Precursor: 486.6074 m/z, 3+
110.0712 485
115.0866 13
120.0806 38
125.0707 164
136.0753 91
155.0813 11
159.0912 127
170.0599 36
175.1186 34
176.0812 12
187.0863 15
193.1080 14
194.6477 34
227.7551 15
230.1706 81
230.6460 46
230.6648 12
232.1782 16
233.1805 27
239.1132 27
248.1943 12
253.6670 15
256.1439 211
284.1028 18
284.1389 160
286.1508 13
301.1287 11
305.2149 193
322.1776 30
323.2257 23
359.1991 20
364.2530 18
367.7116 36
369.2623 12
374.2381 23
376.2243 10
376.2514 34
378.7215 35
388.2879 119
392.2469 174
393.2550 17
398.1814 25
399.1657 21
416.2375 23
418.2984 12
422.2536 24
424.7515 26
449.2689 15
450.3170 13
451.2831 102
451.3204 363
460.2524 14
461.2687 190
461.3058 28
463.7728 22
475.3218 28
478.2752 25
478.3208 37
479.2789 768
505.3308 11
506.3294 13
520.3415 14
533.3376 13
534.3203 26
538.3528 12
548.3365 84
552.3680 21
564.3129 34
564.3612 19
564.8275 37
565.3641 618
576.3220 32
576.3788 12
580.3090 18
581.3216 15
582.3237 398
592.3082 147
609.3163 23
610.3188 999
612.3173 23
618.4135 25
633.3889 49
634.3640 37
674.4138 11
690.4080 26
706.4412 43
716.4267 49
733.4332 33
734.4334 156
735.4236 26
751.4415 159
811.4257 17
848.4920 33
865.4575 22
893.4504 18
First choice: [TMTpro]-SSMPWNK[TMTpro]
Probability: 99%
Other candidates: none
Molecular formula: C53[13C]14H106N12[15N]4O17S
Calculated monoisotopic mass: 1456.7994 Da
Explained intensity: 66%
Protein match: RNA cytosine C(5)-methyltransferase NSUN2 (NSUN2, Q08J23)
Location: 431-437
Precursor neutral mass: 1456.800 Da
Peak annotations:
159.0912  immonium W
256.1439  internal-PW-CO
284.1389  internal-PW
301.1287  internal-WN
305.2149  whole tag
364.2530  a1
367.7116  y3-NH3(2+)
376.2243  y3(2+)
392.2469  b1
398.1814  internal-PWN
416.2375  y4-NH3(2+)
424.7515  y4(2+)
451.2831  a2
451.3204  y1
461.2687  b2-H2O
479.2789  b2
548.3365  y2-NH3
565.3641  y2
582.3237  a3
592.3082  b3-H2O
610.3188  b3
733.4332  y3-H2O
751.4415  y3
848.4920  y4
865.4575  a5
893.4504  b5

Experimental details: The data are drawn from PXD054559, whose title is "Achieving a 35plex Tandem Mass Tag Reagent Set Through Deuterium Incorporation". Sample source (organism): Homo sapiens. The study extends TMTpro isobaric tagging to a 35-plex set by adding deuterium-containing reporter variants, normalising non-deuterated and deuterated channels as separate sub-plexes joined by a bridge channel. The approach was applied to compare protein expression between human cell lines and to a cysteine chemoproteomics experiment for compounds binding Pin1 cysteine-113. For digestion, trypsin was used. Fragmented by HCD.